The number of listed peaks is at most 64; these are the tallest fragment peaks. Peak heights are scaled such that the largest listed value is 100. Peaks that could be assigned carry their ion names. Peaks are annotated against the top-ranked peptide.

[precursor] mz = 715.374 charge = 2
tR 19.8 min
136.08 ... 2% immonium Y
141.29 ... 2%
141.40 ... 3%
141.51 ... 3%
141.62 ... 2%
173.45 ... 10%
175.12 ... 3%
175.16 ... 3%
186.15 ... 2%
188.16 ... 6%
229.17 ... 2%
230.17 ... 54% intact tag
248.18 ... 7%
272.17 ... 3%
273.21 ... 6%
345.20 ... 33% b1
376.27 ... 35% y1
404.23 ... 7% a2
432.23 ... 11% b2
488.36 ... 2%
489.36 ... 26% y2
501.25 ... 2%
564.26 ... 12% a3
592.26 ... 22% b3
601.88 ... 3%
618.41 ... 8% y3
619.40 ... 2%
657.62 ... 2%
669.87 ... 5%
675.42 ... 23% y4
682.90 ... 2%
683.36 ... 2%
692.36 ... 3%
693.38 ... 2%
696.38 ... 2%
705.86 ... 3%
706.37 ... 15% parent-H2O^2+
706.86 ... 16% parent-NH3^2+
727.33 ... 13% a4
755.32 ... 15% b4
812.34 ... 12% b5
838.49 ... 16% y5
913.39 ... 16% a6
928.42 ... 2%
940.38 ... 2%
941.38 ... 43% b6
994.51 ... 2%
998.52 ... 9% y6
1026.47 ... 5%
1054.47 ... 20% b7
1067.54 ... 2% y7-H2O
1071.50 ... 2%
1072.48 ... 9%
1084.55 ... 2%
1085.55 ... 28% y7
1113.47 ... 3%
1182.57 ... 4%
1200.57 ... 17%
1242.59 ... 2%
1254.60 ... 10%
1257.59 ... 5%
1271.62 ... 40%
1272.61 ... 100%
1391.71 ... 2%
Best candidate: [+229.1629]-DSC[+57.0215]YGELK[+229.1629] (firm)
Formula: C56[13C]8H102N12[15N]2O20S
Theoretical neutral mass: 1428.7325 Da
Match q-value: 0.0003

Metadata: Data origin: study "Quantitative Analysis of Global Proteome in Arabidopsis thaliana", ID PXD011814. Source species: Arabidopsis thaliana. Experimental condition: material: seedling. Protease for the digest: trypsin. How were the spectra acquired? On Q Exactive, using HCD.